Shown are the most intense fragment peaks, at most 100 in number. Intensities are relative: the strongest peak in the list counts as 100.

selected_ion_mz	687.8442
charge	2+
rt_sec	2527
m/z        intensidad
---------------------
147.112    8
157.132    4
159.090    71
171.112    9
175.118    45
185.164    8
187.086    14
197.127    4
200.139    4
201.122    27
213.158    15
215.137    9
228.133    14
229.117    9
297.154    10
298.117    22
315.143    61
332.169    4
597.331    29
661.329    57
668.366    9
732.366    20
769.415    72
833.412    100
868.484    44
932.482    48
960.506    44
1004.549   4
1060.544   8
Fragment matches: imm W at 159.09, y1+ at 175.12, internal QV-CO at 200.14, internal VT at 201.12, internal QV at 228.13, b3+ at 315.14, y5-CH4SO+ at 597.33, y5+ at 661.33, y6-CH4SO+ at 668.37, y6+ at 732.37, y7-CH4SO+ at 769.42, y7+ at 833.41, y8-CH4SO+ at 868.48, y8+ at 932.48, y9+ at 1060.54
Likeliest peptide: GAWQVTAPIEM[Oxidation]R
Conf.: high
Elemental formula: C60H95N17O18S; Precursor error: -1.7 ppm; Backbone bonds with an ion: 6 of 11; Residues whose order the peaks leave open: G1-W3, P8-M11

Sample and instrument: Calculus decalcified in EDTA; proteins digested with trypsin by filter-aided sample preparation or SP3; C18 StageTip cleanup; nanoLC-MS/MS on a C18 HSS T3 column, data-dependent HCD on a Q Exactive HF or a Q Exactive. Experimental condition: organism: Homo sapiens; material: dental calculus (ancient). The peptides come from proteins digested with trypsin. Spectra were acquired on Q Exactive HF.